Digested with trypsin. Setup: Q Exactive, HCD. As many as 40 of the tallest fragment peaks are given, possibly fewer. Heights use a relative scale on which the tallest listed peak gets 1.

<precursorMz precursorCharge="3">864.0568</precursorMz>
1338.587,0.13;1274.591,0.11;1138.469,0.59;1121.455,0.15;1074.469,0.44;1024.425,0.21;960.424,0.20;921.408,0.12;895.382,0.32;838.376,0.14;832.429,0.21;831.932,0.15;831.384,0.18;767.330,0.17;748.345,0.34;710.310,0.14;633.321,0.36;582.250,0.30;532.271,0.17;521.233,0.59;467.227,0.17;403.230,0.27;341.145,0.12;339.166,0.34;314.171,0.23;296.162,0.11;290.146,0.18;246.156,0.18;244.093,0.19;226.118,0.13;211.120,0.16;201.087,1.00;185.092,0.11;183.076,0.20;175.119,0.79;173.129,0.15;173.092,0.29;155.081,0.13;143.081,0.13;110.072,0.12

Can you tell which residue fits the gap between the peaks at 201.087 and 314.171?
Taking the difference yields 113.084, in agreement with leucine or isoleucine (L/I), residue mass 113.084.

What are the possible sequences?
EALPSGPQDQGATSINEM(+15.99)DTELDR
Confidence: 0.99

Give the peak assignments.
155.081 GP internal | 173.092 a2 | 175.119 y1 | 183.076 b2-H2O | 185.092 PS internal | 201.087 b2 | 226.118 PQ internal | 244.093 QD internal | 290.146 y2 | 296.162 b3-H2O | 314.171 b3 | 339.166 PSGP internal | 341.145 PQD internal | 403.230 y3 | 467.227 PSGPQ internal | 532.271 y4 | 582.250 PSGPQD internal | 633.321 y5 | 748.345 y6 | 831.384 y7-CH4SO | 895.382 y7 | 960.424 y8-CH4SO | 1024.425 y8 | 1074.469 y9-CH4SO | 1138.469 y9 | 1274.591 y11-CH4SO | 1338.587 y11

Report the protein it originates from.
CG4973 protein (CG4973, A0ANM9), residues 103 to 126; number of other genes with the same peptide: 1.

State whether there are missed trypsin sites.
Missed sites: 0.